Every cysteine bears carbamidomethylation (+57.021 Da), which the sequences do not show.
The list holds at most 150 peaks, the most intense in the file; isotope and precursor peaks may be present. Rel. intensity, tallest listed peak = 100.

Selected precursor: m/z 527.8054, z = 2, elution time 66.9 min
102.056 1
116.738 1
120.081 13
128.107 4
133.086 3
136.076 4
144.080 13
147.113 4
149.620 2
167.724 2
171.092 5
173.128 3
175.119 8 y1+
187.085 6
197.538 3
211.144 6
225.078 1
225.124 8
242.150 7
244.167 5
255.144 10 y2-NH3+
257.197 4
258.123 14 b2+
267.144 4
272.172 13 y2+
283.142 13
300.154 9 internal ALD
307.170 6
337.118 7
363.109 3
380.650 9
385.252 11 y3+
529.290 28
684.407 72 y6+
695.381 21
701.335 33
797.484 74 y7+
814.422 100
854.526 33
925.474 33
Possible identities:
1. AWIALDLPR, 0.99
Mods: none | Chemical formula: C50H79N13O12 | Theoretical neutral mass: 1053.5971 Da | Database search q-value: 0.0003 | Protein: Bms1-type G domain-containing protein (CHLRE_10g445600v5, A0A2K3DAU6) | Location: 1091-1099 | Organism: Chlamydomonas reinhardtii | Neutral mass: 1053.596 Da | Order taken from the database: A1-W2, A4-D6

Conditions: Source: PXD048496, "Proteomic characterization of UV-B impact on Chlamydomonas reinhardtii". The material is from Chlamydomonas reinhardtii. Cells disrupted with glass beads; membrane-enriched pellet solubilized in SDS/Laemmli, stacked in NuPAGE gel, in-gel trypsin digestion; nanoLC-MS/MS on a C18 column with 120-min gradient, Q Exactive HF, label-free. Experimental condition: material: cells, membrane-enriched pellet; treatment: control (UV-B blocked); time: 16 h; medium: High Salt Medium. Digested with trypsin. Acquisition was done on Q Exactive HF.